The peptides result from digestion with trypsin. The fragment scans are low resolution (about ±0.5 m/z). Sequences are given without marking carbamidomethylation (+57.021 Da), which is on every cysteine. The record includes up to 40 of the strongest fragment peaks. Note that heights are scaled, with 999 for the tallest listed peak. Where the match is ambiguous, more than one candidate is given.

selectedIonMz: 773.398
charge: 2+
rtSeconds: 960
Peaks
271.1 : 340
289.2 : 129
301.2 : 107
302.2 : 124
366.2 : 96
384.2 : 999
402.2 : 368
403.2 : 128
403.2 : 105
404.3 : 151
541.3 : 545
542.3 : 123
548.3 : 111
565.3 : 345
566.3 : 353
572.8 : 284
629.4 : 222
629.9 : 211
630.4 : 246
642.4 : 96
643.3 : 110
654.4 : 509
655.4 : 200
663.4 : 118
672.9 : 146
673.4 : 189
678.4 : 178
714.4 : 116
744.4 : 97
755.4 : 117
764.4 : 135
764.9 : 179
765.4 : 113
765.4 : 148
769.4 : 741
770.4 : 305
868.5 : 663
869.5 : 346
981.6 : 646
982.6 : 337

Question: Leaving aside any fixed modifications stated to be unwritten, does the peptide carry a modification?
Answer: No, none to report.

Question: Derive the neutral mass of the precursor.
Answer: Evaluating 2 × (m/z − 1.00728) gives 1544.781 Da.

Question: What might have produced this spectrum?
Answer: NSSLYLVDLHGAEK, almost certain

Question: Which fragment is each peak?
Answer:
mz,ion
404.3,y(4)
541.3,y(5)
654.4,y(6)
769.4,y(7)
868.5,y(8)
981.6,y(9)
572.8,y(10)++
629.4,y(11)++
672.9,y(12)++
289.2,b(3)
402.2,b(4)
565.3,b(5)
678.4,b(6)
271.1,b(3)-H2O
384.2,b(4)-H2O
548.3,b(5)-NH3
764.4,precursor-H2O++
403.2,b(4) 13C
542.3,y(5) 13C
655.4,y(6) 13C
770.4,y(7) 13C
869.5,y(8) 13C
982.6,y(9) 13C

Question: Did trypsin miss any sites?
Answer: No.

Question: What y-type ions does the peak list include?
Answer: y4, y5, y6, y7, y8, y9, y10, y11 and y12.